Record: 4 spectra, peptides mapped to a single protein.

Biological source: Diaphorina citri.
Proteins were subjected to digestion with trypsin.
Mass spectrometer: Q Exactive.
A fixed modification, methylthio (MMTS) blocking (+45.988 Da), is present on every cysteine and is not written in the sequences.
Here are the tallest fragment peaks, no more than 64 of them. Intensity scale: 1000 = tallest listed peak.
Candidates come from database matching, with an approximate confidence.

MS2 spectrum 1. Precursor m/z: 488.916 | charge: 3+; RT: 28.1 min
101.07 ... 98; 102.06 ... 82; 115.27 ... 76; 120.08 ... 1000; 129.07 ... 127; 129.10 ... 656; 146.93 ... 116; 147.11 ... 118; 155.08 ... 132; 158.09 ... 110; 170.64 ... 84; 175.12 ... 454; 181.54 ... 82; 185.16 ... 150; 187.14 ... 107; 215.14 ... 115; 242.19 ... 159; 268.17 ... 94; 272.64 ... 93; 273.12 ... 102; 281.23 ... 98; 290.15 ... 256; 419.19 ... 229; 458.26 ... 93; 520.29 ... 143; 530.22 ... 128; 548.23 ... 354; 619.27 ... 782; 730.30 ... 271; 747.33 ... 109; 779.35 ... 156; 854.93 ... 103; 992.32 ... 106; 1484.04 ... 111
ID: IKELSFQAEEDR
Estimated probability: 98%
Peak annotations: 101.07 (Imm-Q), 102.06 (Imm-E), 120.08 (Imm-F), 158.09 (y1-NH3), 175.12 (y1), 242.19 (b2), 273.12 (y2-NH3), 290.15 (y2), 419.19 (y3), 458.26 (internal KELS), 530.22 (y4-H2O), 548.23 (y4), 619.27 (y5), 730.30 (y6-NH3), 747.33 (y6)

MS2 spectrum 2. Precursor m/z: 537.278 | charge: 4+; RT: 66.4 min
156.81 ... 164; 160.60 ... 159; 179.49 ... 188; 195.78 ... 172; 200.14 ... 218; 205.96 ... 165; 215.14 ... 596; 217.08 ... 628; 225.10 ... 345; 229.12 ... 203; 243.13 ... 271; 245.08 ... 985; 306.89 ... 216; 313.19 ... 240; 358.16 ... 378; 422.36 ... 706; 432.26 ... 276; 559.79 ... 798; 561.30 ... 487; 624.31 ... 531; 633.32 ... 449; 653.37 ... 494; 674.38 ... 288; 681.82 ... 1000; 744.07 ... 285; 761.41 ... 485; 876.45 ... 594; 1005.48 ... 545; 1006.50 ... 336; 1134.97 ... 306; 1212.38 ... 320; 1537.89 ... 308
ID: AKLEQTLDELEDSLEREK
Estimated probability: 99%
Peak annotations: 200.14 (b2), 215.14 (internal TL), 217.08 (internal DE-CO), 229.12 (internal LD), 243.13 (internal LE), 245.08 (internal DE), 358.16 (internal LDE), 432.26 (y3), 559.79 (y9^2), 561.30 (y4), 624.31 (y10^2), 653.37 (b6-H2O), 674.38 (y5), 681.82 (y11^2), 761.41 (y6), 876.45 (y7), 1005.48 (y8)

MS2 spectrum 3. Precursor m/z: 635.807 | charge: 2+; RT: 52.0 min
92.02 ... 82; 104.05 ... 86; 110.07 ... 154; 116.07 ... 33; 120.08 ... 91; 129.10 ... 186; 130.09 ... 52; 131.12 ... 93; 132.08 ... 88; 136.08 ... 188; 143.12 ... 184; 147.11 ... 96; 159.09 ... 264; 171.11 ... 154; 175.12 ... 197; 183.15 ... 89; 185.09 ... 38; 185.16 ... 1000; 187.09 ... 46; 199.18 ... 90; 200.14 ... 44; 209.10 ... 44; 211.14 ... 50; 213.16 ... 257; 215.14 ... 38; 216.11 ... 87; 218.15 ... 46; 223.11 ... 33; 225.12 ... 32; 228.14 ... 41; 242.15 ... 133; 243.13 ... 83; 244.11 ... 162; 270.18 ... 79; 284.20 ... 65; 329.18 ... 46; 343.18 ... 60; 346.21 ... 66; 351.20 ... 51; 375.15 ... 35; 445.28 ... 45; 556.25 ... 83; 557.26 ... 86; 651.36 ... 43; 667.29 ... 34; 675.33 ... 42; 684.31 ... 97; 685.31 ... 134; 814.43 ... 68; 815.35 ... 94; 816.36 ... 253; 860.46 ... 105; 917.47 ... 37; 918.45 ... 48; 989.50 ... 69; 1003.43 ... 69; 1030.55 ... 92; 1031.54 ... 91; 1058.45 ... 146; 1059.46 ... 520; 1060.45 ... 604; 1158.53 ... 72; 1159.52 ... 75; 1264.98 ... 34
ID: IVGWMQSYMR
Estimated probability: 99%
Peak annotations: 104.05 (Imm-M), 136.08 (Imm-Y), 159.09 (Imm-W), 175.12 (y1), 185.16 (a2), 213.16 (b2), 270.18 (b3), 343.18 (internal VGW), 375.15 (internal GWM), 556.25 (y4), 667.29 (y5-NH3), 684.31 (y5), 815.35 (y6), 1058.45 (y8)

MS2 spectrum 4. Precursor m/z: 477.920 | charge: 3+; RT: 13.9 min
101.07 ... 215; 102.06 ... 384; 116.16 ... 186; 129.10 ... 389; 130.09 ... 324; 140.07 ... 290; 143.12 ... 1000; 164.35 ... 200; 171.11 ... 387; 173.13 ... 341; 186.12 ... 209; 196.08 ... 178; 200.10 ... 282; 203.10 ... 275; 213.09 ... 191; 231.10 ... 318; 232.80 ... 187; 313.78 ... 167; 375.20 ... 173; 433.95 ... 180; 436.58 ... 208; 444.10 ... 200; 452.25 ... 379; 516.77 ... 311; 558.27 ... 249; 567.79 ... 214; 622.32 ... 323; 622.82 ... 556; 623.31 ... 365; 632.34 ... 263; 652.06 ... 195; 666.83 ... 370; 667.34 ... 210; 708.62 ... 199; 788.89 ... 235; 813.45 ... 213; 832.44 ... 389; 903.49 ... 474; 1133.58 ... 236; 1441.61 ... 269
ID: VAQTEASLAREEK
Estimated probability: 99%
Peak annotations: 101.07 (Imm-Q), 102.06 (Imm-E), 129.10 (y1-H2O), 130.09 (y1-NH3), 143.12 (a2), 171.11 (b2), 200.10 (internal AQ), 203.10 (y3^2), 213.09 (internal TE-H2O), 231.10 (internal TE), 452.25 (y8^2), 516.77 (y9^2), 622.32 (y11-H2O^2), 622.82 (y11-NH3^2), 632.34 (y5), 832.44 (y7), 903.49 (y8), 1133.58 (y10)

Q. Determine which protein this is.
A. Myosin heavy chain, muscle-like (LOC103512418, A0A3Q0IZQ4).

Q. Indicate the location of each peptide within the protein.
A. IVGWMQSYMR (122-131), VAQTEASLAREEK (202-214), AKLEQTLDELEDSLEREK (328-345), IKELSFQAEEDR (1114-1125).

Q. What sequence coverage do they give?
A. The covered part amounts to 53 of 1228 residues (4%).